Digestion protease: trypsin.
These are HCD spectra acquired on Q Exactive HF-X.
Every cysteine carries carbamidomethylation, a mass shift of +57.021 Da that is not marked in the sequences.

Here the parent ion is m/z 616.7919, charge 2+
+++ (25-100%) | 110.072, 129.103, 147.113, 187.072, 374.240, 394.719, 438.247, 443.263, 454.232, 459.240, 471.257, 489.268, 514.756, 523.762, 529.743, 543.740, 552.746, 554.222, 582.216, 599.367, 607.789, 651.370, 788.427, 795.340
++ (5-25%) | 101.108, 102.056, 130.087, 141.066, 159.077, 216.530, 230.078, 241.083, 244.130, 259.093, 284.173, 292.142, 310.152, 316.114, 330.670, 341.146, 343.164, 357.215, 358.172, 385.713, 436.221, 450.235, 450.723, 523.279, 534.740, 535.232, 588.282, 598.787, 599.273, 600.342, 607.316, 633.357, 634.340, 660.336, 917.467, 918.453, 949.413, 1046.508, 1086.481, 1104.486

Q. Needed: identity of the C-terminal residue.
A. K = lysine.

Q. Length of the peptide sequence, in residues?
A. 11 residues in total.

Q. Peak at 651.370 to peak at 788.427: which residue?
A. The spacing of 137.057 matches histidine (H), whose residue mass is 137.059.

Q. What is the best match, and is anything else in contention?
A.
1) GEEEHGRPGHK 99%

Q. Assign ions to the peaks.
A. 101.108 immonium K | 102.056 immonium E | 110.072 immonium H | 129.103 y1-H2O | 130.087 y1-NH3 | 147.113 y1 | 159.077 a2 | 187.072 b2 | 241.083 int EE-H2O | 259.093 int EE | 284.173 y2 | 292.142 int PGH | 316.114 b3 | 394.719 y7++ | 438.247 y4 | 450.235 y8-H2O++ | 450.723 y8-NH3++ | 459.240 y8++ | 514.756 y9-H2O++ | 523.762 y9++ | 534.740 b10-H2O++ | 535.232 b10-NH3++ | 543.740 b10++ | 554.222 a5 | 582.216 b5 | 588.282 y10++ | 607.789 prec-H2O++ | 634.340 y6-NH3 | 651.370 y6 | 788.427 y7 | 795.340 b7 | 917.467 y8 | 949.413 b9 | 1046.508 y9 | 1086.481 b10

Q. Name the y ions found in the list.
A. y1, y2, y4, y6, y7, y8, y9 and y10.

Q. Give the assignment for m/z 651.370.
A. m/z 651.370 = y6; the last 6 residues (GRPGHK), charge 1+.

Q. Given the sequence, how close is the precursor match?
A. Expected m/z 616.7920; deviation -0.1 ppm.